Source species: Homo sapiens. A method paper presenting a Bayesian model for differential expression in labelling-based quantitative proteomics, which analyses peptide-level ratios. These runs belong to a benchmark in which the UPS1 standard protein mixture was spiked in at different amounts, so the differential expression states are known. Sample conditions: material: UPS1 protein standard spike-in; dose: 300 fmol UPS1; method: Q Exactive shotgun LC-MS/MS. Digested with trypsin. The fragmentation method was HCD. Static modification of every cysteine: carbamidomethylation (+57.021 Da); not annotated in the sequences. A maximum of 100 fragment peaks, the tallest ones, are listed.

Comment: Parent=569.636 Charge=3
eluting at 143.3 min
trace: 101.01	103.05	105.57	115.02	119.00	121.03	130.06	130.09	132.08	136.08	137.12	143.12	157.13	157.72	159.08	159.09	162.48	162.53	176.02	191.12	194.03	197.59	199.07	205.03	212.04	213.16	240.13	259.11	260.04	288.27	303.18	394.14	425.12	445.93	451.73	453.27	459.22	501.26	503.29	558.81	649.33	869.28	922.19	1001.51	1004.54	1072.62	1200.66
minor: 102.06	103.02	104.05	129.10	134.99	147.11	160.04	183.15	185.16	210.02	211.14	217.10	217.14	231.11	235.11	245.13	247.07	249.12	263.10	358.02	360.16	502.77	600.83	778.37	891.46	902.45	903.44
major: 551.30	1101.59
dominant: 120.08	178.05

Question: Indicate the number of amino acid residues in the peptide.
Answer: The peptide has 14 residues.

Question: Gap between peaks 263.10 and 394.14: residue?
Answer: Gap 131.04: methionine (M), residue mass 131.04.

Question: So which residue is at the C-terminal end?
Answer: It is lysine (K).

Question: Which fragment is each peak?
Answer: y1 +K (147.11), y5 (649.33), y6 +E (778.37), y7 +L (891.46), y8 +I (1004.54), y8^2+ (502.77), y9 +P (1101.59), y9^2+ (551.30), y10 +V (1200.66), y10^2+ (600.83), b2 +FD (263.10), b3 +M (394.14), y1-H2O (129.10), y1-NH3 (130.09), a2 (235.11), int PI-CO (183.15), int IV-CO (185.16), int PI (211.14), int IV (213.16), int MI-CO (217.14), int MI (245.13), int DM (247.07), int DMI (360.16), int DMIV (459.22), immonium E (102.06), immonium M (104.05), immonium F (120.08)

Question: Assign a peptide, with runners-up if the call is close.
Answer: FDMIVPILEKMQDK - confident, 99%

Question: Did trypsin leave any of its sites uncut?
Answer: Cleavage did not occur after K10; the total is 1.

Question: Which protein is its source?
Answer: Scaffold protein ILK (ILK, Q13418), residues 439 to 452.

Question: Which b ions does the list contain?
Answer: b2 and b3.